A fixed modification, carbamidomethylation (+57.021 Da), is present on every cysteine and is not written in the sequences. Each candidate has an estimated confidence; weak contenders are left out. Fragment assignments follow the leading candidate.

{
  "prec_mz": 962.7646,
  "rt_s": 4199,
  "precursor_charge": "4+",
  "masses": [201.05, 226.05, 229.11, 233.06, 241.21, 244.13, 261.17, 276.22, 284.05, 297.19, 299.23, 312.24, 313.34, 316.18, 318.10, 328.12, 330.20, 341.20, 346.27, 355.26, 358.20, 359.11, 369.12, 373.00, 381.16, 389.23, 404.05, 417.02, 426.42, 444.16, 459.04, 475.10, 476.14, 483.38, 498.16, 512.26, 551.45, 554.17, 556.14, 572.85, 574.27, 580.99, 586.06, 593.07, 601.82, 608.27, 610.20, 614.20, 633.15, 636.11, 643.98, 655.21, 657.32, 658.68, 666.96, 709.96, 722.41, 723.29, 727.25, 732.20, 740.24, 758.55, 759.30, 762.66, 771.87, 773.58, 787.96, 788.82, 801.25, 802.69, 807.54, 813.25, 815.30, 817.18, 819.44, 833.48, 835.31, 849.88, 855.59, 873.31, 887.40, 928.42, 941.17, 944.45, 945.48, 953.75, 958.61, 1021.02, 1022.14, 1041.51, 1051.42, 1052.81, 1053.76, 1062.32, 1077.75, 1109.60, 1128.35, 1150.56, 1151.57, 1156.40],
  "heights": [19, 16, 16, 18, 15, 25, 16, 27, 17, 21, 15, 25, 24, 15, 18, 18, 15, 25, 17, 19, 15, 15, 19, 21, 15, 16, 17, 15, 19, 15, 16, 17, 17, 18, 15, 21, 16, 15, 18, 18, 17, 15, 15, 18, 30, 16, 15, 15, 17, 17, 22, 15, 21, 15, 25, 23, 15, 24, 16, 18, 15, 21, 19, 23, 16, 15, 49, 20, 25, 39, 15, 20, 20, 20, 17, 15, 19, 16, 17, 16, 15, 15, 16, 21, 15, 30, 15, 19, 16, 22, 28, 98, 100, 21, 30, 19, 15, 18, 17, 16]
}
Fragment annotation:
y7 802.69
y8 873.31
y9 944.45
y19++ 941.17
y21++ 1053.76
b3 276.22
b4 389.23
b8 758.55
y9 isotope 945.48
Assignment: GAFLPSKGESAVGLMALIPQAADALSVPVIAAGGM[+15.9949]IDHR[+0.9840]
Probability correct: 40%
Also possible: none found

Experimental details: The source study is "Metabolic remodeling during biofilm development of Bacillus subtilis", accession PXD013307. This one is from Bacillus subtilis subsp. subtilis NCIB 3610 = ATCC 6051 = DSM 10. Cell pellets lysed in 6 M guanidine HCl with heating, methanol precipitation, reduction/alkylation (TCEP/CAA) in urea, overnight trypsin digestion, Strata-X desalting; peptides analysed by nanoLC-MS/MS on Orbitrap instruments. Sample conditions: strain: NCIB 3610; material: pellicle biofilm cells; time: 28 h. Peptides were produced with trypsin as the protease. The peptide ions were fragmented by HCD. Expect fragment mass errors of up to 0.5 m/z.